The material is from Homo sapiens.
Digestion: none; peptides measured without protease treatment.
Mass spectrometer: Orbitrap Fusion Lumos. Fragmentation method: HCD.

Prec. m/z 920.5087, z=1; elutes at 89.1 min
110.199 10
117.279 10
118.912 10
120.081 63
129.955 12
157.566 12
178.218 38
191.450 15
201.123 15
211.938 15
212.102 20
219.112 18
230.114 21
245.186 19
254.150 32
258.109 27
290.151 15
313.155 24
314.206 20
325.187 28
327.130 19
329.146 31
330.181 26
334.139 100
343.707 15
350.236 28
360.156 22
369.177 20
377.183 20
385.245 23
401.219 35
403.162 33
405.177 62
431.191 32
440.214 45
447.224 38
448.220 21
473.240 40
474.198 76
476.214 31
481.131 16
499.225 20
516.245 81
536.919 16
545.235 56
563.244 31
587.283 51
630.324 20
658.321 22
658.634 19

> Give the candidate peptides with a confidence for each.
FADAASLLL 99%

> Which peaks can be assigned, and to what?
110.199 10 none
117.279 10 none
118.912 10 none
120.081 63 imm. F
129.955 12 none
157.566 12 none
178.218 38 none
191.450 15 none
201.123 15 none
211.938 15 none
212.102 20 internal-AAS-H2O
219.112 18 b2
230.114 21 internal-AAS
245.186 19 y2
254.150 32 none
258.109 27 internal-ADA
290.151 15 none
313.155 24 none
314.206 20 internal-SLL
325.187 28 none
327.130 19 none
329.146 31 internal-ADAA
330.181 26 none
334.139 100 b3
343.707 15 none
350.236 28 none
360.156 22 none
369.177 20 none
377.183 20 a4
385.245 23 internal-ASLL
401.219 35 none
403.162 33 none
405.177 62 b4
431.191 32 none
440.214 45 none
447.224 38 none
448.220 21 a5
473.240 40 none
474.198 76 none
476.214 31 b5
481.131 16 none
499.225 20 none
516.245 81 none
536.919 16 none
545.235 56 b6-H2O
563.244 31 b6
587.283 51 none
630.324 20 none
658.321 22 b7-H2O
658.634 19 none

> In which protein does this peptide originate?
Nuclear pore complex protein Nup85 (NUP85, Q9BW27), residues 553 to 561.

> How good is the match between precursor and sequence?
Error -0.1 ppm vs. calculated m/z 920.5088.